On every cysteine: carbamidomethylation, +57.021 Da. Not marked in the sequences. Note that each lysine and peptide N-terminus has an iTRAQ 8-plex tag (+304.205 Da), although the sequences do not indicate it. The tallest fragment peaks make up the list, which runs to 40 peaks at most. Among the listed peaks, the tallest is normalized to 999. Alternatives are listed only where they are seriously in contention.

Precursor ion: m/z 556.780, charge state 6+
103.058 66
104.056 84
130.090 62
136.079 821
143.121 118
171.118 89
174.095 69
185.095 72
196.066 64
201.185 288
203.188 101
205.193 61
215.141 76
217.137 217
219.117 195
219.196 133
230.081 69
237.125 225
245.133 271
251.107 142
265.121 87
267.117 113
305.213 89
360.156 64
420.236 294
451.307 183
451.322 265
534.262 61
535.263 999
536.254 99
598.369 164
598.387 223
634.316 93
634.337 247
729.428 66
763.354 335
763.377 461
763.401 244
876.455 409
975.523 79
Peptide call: DDVELVAVNDPFITTDYMTYMFK, probability 90%
Calculated mass: 3334.6603 Da
Matched intensity: 41%
Order not fixed by the main ion series: A7-Y20
Identified fragments: 305.213: whole tag, 360.156: DPF internal, 420.236: b1+, 451.322: y1+, 535.263: b2+, 598.387: y2+, 634.337: b3+, 729.428: y3+, 763.377: b4+, 876.455: b5+, 975.523: b6+

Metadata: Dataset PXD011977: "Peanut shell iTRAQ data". The sample derives from Arachis hypogaea. Proteolytic enzyme: trypsin. Mass spectrometer: TripleTOF 5600.